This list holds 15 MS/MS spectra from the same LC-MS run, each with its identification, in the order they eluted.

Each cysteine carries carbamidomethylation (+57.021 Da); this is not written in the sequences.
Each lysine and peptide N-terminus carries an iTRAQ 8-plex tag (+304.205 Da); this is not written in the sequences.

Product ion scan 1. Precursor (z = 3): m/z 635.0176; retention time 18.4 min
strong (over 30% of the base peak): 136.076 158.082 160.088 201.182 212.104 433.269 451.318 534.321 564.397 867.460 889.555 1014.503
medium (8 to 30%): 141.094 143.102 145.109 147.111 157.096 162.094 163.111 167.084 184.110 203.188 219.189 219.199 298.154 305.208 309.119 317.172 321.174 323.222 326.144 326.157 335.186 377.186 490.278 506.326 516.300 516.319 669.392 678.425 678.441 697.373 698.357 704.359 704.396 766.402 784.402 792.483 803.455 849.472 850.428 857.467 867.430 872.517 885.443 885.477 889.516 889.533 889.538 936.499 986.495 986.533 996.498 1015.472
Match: QTYSTEPNNLK (confidence 99%)
Precursor error: +0.1 ppm
From protein: Large ribosomal subunit protein eL28 (Rpl28, P41105)
Location: 23-33
Species: Mus musculus
Annotation: y1 = 451.32; b6 = 1014.50; b1 = 433.27; b2 = 534.32; y2 = 564.40; Y immonium = 136.08; b5-H2O = 867.46; b3 = 697.37; b4-H2O = 766.40; b6-H2O = 996.50; b2-H2O = 516.30; y5 = 889.54; y4 = 792.48; b4 = 784.40; y3 = 678.44; y5-NH3 = 872.52; internal-PNN = 326.14; b5 = 885.48; a3 = 669.39; a2 = 506.33; a5 = 857.47

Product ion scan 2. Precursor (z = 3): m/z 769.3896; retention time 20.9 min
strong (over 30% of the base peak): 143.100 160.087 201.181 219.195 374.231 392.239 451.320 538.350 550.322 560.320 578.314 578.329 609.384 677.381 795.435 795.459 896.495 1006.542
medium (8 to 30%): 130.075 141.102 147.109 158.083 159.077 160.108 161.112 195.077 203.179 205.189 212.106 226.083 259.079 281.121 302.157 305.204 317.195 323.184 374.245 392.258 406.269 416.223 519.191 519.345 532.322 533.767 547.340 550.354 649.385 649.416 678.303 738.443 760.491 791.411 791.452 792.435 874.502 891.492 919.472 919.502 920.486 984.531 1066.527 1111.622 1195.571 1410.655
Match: SWVNQM[Oxidation]ESQTGEASK (confidence 99%)
Precursor error: -0.0 ppm
From protein: Ras GTPase-activating-like protein IQGAP1 (Iqgap1, Q9JKF1)
Location: 1097-1111
Species: Mus musculus
Annotation: b3 = 677.38; y2 = 538.35; y1 = 451.32; y6 = 896.50; y3 = 609.38; b2 = 578.33; y5 = 795.46; a2 = 550.32; b1 = 392.24; y7-H2O = 1006.54; b2-H2O = 560.32; b6 = 1066.53; b5 = 919.50; b7 = 1195.57; y4 = 738.44; b9 = 1410.66; internal-TG = 159.08; a3 = 649.39

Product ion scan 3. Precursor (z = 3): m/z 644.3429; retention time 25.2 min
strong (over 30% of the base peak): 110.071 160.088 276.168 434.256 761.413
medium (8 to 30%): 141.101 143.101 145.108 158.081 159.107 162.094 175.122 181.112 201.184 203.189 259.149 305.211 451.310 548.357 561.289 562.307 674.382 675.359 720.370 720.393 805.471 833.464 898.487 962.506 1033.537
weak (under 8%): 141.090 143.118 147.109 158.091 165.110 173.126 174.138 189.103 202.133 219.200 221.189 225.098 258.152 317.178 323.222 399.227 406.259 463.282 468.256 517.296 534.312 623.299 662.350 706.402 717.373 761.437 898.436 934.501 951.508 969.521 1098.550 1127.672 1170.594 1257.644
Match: EQTGLEAHSLGLDTR (confidence 99%)
Precursor error: +0.3 ppm
From protein: Lanosterol synthase (Lss, Q8BLN5)
Location: 48-62
Species: Mus musculus
Annotation: y2 = 276.17; H immonium = 110.07; y7 = 761.41; b1 = 434.26; b6 = 962.51; b4 = 720.39; b7 = 1033.54; y6 = 674.38; b2 = 562.31; y1 = 175.12; y5 = 561.29; b5 = 833.46; y8 = 898.49; whole tag = 305.21; a5 = 805.47; internal-HS = 225.10; y2-H2O = 258.15; a1 = 406.26; y10 = 1098.55; y9 = 969.52; a2 = 534.31; b9 = 1257.64; y1-NH3 = 158.09; y9-H2O = 951.51; b8 = 1170.59

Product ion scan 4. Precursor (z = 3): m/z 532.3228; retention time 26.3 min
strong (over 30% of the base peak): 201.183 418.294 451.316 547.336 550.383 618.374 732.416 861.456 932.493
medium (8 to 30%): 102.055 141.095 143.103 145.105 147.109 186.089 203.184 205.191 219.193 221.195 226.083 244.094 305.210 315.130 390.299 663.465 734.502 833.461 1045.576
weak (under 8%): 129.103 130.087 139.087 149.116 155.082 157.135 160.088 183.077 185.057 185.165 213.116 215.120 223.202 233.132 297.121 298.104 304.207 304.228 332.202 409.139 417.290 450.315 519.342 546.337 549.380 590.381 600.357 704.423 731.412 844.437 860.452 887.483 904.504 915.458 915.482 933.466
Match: IEANEALVK (confidence 99%)
Precursor error: -5.4 ppm
From protein: ATP synthase F(1) complex subunit delta, mitochondrial (Atp5f1d, Q9D3D9)
Location: 157-165
Species: Mus musculus
Annotation: y1 = 451.32; b5 = 861.46; b1 = 418.29; b2 = 547.34; b4 = 732.42; y2 = 550.38; b6 = 932.49; b3 = 618.37; y3 = 663.47; whole tag = 305.21; a5 = 833.46; internal-NE-H2O = 226.08; a1 = 390.30; internal-NE = 244.09; y4 = 734.50; b7 = 1045.58; E immonium = 102.06; internal-EAN = 315.13; a2 = 519.34; a3 = 590.38; a4 = 704.42; b5-NH3 = 844.44; a6 = 904.50; b3-H2O = 600.36

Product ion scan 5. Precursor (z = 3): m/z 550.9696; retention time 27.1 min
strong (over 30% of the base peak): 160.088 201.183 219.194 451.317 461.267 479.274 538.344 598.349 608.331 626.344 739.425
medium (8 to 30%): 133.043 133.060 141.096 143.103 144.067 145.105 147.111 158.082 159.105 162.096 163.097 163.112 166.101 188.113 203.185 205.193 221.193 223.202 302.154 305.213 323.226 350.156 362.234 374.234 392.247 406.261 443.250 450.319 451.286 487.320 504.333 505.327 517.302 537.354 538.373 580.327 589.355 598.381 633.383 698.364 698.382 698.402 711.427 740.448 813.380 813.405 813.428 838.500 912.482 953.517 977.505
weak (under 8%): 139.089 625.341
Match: SSFLVDCSK (confidence 99%)
Precursor error: -2.3 ppm
From protein: Filamin-B (Flnb, Q80X90)
Location: 2531-2539
Species: Mus musculus
Annotation: b3 = 626.34; b4 = 739.43; y1 = 451.32; y2 = 538.34; b2 = 479.27; a3 = 598.35; b2-H2O = 461.27; b3-H2O = 608.33; b1 = 392.25; whole tag = 305.21; y4 = 813.41; y3 = 698.38; b5 = 838.50; b6 = 953.52; a2 = 451.29; y5 = 912.48; C(cam) immonium = 133.04

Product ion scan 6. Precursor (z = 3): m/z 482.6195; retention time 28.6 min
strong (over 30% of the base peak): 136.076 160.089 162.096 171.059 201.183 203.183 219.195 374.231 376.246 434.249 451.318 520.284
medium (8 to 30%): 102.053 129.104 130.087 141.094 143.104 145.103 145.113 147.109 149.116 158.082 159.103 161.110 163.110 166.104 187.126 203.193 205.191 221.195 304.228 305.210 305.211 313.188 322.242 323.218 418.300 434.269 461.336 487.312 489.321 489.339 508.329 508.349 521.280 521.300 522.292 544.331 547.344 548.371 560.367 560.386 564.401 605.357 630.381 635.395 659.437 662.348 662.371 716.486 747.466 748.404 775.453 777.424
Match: ELTEFAK (confidence 90%)
Precursor error: -1.4 ppm
Annotation: y1 = 451.32; b1 = 434.25; whole tag = 305.21; b4 = 777.42; b2 = 547.34; b3-H2O = 630.38

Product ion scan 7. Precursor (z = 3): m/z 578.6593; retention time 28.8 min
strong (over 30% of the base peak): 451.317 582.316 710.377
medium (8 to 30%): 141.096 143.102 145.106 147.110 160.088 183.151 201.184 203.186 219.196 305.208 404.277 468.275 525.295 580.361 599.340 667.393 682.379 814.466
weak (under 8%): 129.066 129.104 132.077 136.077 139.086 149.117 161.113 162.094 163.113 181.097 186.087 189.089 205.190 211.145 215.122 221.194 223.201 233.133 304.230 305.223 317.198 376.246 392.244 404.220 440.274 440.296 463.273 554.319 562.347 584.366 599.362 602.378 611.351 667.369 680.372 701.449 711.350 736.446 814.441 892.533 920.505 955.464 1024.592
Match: YGGQPLFSEK (confidence 99%)
Precursor error: -2.8 ppm
From protein: Heterogeneous nuclear ribonucleoprotein U-like protein 2 (Hnrnpul2, Q00PI9)
Location: 262-271
Species: Mus musculus
Annotation: b4 = 710.38; y1 = 451.32; b3 = 582.32; b1 = 468.28; y3 = 667.39; a4 = 682.38; y4 = 814.47; b2 = 525.30; y2 = 580.36; a1 = 440.27; b6 = 920.51; internal-PL = 211.15; Y immonium = 136.08; y2-H2O = 562.35; internal-GQ = 186.09; a3 = 554.32; y6 = 1024.59

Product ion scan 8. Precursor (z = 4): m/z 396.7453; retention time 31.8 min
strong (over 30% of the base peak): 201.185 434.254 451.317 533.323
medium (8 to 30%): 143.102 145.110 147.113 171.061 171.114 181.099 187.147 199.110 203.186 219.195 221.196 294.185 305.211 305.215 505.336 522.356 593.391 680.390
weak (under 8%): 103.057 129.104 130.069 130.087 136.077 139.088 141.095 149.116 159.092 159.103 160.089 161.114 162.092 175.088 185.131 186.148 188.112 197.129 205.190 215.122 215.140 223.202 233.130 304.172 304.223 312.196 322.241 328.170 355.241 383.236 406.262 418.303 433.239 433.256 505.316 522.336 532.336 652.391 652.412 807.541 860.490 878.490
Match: EVFPTLAAK (confidence 99%)
Precursor error: -1.5 ppm
From protein: Programmed cell death 6-interacting protein (Pdcd6ip, Q9WU78)
Location: 240-248
Species: Mus musculus
Annotation: b1 = 434.25; b2 = 533.32; y1 = 451.32; b3 = 680.39; whole tag = 305.21; y2 = 522.36; y3 = 593.39; a1 = 406.26; a3 = 652.39; internal-TL-H2O = 197.13; b5 = 878.49; internal-TL = 215.14

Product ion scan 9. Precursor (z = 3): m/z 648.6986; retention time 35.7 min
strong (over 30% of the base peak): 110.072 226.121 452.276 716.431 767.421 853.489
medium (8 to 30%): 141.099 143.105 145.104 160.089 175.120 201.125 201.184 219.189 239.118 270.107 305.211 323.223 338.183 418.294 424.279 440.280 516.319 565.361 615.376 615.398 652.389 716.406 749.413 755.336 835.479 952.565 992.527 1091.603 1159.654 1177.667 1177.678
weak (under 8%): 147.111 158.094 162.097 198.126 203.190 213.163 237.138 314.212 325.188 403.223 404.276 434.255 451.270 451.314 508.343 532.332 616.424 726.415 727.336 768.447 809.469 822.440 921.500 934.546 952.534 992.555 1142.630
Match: FLSDPQVHTVLVER (confidence 99%)
Precursor error: -2.2 ppm
Annotation: b4 = 767.42; y7 = 853.49; y6 = 716.43; b1 = 452.28; H immonium = 110.07; y8 = 952.57; y1 = 175.12; b2 = 565.36; y7-H2O = 835.48; b7 = 1091.60; y5 = 615.38; internal-LS = 201.13; whole tag = 305.21; y4 = 516.32; y10 = 1177.67; b3 = 652.39; b6 = 992.53; internal-VHT = 338.18; y10-H2O = 1159.65; b4-H2O = 749.41; a1 = 424.28; y3 = 403.22; y8-H2O = 934.55; internal-PQV = 325.19; y1-NH3 = 158.09

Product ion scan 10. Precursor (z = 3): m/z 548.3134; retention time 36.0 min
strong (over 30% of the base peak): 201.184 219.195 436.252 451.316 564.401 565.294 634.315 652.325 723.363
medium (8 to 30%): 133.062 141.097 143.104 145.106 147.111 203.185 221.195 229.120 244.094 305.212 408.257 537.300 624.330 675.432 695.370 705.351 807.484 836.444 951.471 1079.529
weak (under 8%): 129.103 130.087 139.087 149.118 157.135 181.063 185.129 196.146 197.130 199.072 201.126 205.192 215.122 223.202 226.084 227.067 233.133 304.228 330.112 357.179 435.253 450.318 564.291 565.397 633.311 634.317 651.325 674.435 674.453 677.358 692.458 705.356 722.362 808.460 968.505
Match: MESALDQLK (confidence 99%)
Precursor error: -2.3 ppm
From protein: Transaldolase (Taldo1, Q93092)
Location: 11-19
Species: Mus musculus
Annotation: y1 = 451.32; b4 = 723.36; b3 = 652.33; b1 = 436.25; b2 = 565.29; y2 = 564.40; b6 = 951.47; b5 = 836.44; a4 = 695.37; whole tag = 305.21; y3-NH3 = 675.43; b7 = 1079.53; internal-DQ = 244.09; a3 = 624.33; a1 = 408.26; a2 = 537.30; y4 = 807.48; internal-LD = 229.12; b3-H2O = 634.32; y3 = 692.46; b4-H2O = 705.36; internal-AL = 185.13

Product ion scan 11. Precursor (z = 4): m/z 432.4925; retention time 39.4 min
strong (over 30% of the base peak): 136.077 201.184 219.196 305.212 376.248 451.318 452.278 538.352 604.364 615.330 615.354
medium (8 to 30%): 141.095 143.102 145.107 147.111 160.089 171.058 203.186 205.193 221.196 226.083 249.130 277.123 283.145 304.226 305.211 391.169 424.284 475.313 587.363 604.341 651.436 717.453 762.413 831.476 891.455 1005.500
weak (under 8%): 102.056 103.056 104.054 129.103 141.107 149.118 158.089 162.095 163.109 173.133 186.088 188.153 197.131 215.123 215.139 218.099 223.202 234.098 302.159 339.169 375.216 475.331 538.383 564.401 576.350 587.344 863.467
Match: FYFENALSK (confidence 99%)
Precursor error: -8.2 ppm
From protein: Calcium/calmodulin-dependent protein kinase type II subunit delta (Camk2d, Q6PHZ2)
Location: 397-405
Species: Mus musculus
Annotation: b1 = 452.28; Y immonium = 136.08; y1 = 451.32; y2 = 538.35; whole tag = 305.21; b3 = 762.41; a1 = 424.28; y3 = 651.44; b4 = 891.46; b5 = 1005.50; E immonium = 102.06; a4 = 863.47

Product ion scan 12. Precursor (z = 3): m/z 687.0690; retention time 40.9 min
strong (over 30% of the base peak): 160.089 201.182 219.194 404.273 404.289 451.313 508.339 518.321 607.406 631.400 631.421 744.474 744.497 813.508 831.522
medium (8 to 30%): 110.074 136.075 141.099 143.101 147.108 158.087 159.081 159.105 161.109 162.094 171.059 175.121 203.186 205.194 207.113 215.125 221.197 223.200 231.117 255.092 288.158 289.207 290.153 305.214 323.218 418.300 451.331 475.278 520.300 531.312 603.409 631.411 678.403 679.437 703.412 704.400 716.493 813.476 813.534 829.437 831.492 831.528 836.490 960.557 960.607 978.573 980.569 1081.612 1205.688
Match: VNLLSFTGSTQVGK (confidence 99%)
Precursor error: -4.0 ppm
From protein: Alpha-aminoadipic semialdehyde dehydrogenase (Aldh7a1, Q9DBF1)
Location: 267-280
Species: Mus musculus
Annotation: y2 = 508.34; b2 = 518.32; y1 = 451.31; y3 = 607.41; b4 = 744.50; b1 = 404.27; b5-H2O = 813.51; b5 = 831.52; whole tag = 305.21; a3 = 603.41; b6 = 978.57; y7 = 980.57; b3 = 631.41; b9-H2O = 1205.69; a4 = 716.49; y8 = 1081.61

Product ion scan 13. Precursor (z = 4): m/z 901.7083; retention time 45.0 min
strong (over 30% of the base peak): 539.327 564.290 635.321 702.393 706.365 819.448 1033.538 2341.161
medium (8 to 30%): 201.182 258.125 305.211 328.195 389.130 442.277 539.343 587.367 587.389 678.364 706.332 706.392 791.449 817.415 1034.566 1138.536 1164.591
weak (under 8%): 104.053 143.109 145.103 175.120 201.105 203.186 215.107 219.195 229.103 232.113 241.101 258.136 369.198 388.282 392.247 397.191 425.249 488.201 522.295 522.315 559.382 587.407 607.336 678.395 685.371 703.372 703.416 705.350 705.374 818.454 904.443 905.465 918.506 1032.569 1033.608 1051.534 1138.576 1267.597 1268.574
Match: SGDAAIVDMVPGKPMCVESFSDYPPLGR (confidence 99%)
Precursor error: +0.2 ppm
From protein: Elongation factor 1-alpha 1 (Eef1a1, P10126)
Location: 396-423
Species: Mus musculus
Annotation: b5 = 706.37; b8 = 1033.54; b6 = 819.45; y6 = 702.39; b3 = 564.29; y5 = 539.33; b4 = 635.32; y18 = 2341.16; b9 = 1164.59; y10 = 1138.54; y7 = 817.42; y4 = 442.28; whole tag = 305.21; internal-PMC = 389.13; y3-NH3 = 328.20; a6 = 791.45; y9 = 1051.53; internal-PMCV = 488.20; b1 = 392.25; y5-NH3 = 522.30; y4-NH3 = 425.25; a4 = 607.34; b7 = 918.51; y8 = 904.44; y11 = 1267.60; M immonium = 104.05; y6-NH3 = 685.37; y1 = 175.12

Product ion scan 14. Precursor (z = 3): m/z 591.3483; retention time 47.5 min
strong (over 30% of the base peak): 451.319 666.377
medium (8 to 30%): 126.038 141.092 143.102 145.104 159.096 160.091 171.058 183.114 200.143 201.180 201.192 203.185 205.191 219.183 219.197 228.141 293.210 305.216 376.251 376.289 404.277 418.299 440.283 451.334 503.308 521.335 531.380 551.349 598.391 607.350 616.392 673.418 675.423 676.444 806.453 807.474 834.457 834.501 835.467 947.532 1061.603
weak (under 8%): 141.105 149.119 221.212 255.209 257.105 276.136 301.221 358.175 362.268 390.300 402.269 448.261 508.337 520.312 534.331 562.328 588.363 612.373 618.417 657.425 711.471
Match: VFDPALNLFK (confidence 90%)
Precursor error: -14.8 ppm
From protein: Ubiquitin-protein ligase E3B (Ube3b, Q9ES34)
Location: 744-753
Species: Mus musculus
Annotation: b3 = 666.38; y1 = 451.32; b1 = 404.28; y2 = 598.39; b2 = 551.35; b5 = 834.46; b6 = 947.53; b7 = 1061.60; a1 = 376.29; y3 = 711.47

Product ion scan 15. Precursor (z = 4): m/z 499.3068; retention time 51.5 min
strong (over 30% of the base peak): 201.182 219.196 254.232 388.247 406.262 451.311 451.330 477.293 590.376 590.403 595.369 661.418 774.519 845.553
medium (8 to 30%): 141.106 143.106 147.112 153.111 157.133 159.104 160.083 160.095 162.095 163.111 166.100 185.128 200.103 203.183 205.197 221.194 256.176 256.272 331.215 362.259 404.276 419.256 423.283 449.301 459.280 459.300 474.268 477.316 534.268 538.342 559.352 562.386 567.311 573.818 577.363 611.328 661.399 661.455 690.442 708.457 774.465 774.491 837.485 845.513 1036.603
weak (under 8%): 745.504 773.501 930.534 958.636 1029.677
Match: TALALAIAQELGSK (confidence 99%)
Precursor error: -2.6 ppm
From protein: RuvB-like 1 (Ruvbl1, P60122)
Location: 77-90
Species: Mus musculus
Annotation: b2 = 477.29; y3 = 595.37; b4 = 661.42; b3 = 590.38; b6 = 845.55; y1 = 451.31; b1 = 406.26; b5 = 774.49; internal-AL = 185.13; y2 = 538.34; y4 = 708.46; a2 = 449.30; b2-H2O = 459.28; internal-AQ = 200.10; y5 2+ = 419.26; y5 = 837.49; internal-AL-CO = 157.13; y7 = 1036.60; y6-H2O 2+ = 474.27; y4-H2O = 690.44; a3 = 562.39; y3-H2O = 577.36; b8 = 1029.68; b7 = 958.64

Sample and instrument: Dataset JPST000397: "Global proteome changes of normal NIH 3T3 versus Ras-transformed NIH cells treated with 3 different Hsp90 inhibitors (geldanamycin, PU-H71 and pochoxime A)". In terms of species, the sample is from Mus musculus. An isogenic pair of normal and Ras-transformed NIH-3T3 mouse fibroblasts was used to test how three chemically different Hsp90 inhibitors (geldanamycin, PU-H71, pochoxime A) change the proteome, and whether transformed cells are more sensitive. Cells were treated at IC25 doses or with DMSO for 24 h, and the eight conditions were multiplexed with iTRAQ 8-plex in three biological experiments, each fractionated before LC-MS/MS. Conditions of this sample: material: cultured fibroblast cells; time: 24 h treatment; medium: DMEM with 10% fetal bovine serum; mixed in run: normal NIH-3T3 and Ras-transformed NIH-3T3 cells treated with vehicle (DMSO), geldanamycin, PU-H71 or pochoxime A. Proteins were proteolysed with trypsin. Acquisition instrument: TripleTOF 5600.